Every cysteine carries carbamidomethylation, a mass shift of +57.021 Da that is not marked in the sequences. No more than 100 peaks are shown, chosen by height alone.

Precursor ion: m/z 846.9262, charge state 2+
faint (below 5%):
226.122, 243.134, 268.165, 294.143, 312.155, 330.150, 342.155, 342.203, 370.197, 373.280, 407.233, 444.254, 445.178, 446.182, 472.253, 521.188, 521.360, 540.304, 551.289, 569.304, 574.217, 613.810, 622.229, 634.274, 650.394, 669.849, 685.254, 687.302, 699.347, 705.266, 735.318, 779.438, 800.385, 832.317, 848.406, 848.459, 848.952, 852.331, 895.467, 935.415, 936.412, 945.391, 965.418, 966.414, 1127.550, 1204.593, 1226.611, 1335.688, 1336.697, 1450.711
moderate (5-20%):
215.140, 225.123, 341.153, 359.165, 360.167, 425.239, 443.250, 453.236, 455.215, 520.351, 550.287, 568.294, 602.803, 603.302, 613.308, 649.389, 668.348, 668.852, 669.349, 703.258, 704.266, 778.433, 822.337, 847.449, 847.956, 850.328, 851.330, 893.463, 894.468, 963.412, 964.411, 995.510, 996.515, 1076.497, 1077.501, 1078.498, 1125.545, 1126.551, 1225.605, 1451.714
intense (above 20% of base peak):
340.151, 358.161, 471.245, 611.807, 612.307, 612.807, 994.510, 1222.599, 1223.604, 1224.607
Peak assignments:
| m/z | ion |
|---|---|
| 373.280 | y3 |
| 520.351 | y4 |
| 649.389 | y5 |
| 778.433 | y6 |
| 893.463 | y7 |
| 994.510 | y8 |
| 1125.545 | y9 |
| 1222.599 | y10 |
| 611.807 | y10²⁺ |
| 1335.688 | y11 |
| 668.348 | y11²⁺ |
| 1450.711 | y12 |
| 243.134 | b2 |
| 358.161 | b3 |
| 471.245 | b4 |
| 568.294 | b5 |
| 699.347 | b6 |
| 800.385 | b7 |
| 1204.593 | y10-H2O |
| 602.803 | y10-H2O²⁺ |
| 225.123 | b2-H2O |
| 340.151 | b3-H2O |
| 453.236 | b4-H2O |
| 550.287 | b5-H2O |
| 215.140 | a2 |
| 443.250 | a4 |
| 540.304 | a5 |
| 330.150 | int PMT |
| 342.203 | int LN(deam)L |
| 445.178 | int PMTD |
| 521.188 | int DEEF |
| 574.217 | int PMTDE |
| 703.258 | int PMTDEE |
| 341.153 | b3-H2O iso1 |
| 342.155 | b3-H2O iso2 |
| 359.165 | b3 iso1 |
| 360.167 | b3 iso2 |
| 444.254 | a4 iso1 |
| 446.182 | int PMTD iso1 |
| 472.253 | b4 iso1 |
| 551.289 | b5-H2O iso1 |
| 612.307 | y10²⁺ iso1 |
| 612.807 | y10²⁺ iso2 |
| 613.308 | y10²⁺ iso3 |
| 650.394 | y5 iso1 |
| 668.852 | y11²⁺ iso1 |
| 669.349 | y11²⁺ iso2 |
| 669.849 | y11²⁺ iso3 |
| 704.266 | int PMTDEE iso1 |
| 705.266 | int PMTDEE iso2 |
| 779.438 | y6 iso1 |
| 894.468 | y7 iso1 |
| 895.467 | y7 iso2 |
| 995.510 | y8 iso1 |
| 996.515 | y8 iso2 |
| 1126.551 | y9 iso1 |
| 1127.550 | y9 iso2 |
| 1223.604 | y10 iso1 |
| 1224.607 | y10 iso2 |
| 1225.605 | y10 iso3 |
| 1336.697 | y11 iso1 |
| 1451.714 | y12 iso1 |
Peptide: ELN(deam)LPMTDEEFLIK, 0.99
Modifications: deamidation on N3 | Molecular formula: C76H121N15O26S | Calculated mass: 1691.8328 Da | Precursor mass error: +3.0 ppm | Bond coverage: 10 of 13 | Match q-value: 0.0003 | Order taken from the database: E1-L2, L12-K14

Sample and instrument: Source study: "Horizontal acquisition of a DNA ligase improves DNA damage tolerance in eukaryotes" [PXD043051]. Species of origin: Adineta vaga. Peptides were produced with trypsin as the protease. Spectra were acquired on timsTOF Pro.